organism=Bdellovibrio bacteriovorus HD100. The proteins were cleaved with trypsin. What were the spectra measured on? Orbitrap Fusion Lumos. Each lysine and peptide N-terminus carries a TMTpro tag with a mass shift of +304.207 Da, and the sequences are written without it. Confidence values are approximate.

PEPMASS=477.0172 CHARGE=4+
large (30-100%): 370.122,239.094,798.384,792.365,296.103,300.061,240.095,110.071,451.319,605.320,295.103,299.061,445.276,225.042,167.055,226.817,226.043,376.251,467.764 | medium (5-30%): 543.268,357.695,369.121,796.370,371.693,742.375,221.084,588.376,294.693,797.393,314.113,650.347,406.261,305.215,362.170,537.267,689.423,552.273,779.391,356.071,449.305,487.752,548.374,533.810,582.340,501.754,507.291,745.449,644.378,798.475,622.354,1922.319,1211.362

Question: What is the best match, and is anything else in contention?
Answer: GQDHPYTLTHK
Estimated confidence: 99%

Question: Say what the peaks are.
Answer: imm H at 110.071; y2++ at 294.693; intact tag at 305.215; internal PYT at 362.170; b4++ at 371.693; y1 at 451.319; b6++ at 501.754; y6++ at 533.810; b7-H2O++ at 543.268; b7++ at 552.273; y7++ at 582.340; y2 at 588.376; b3 at 605.320; y3 at 689.423; b4 at 742.375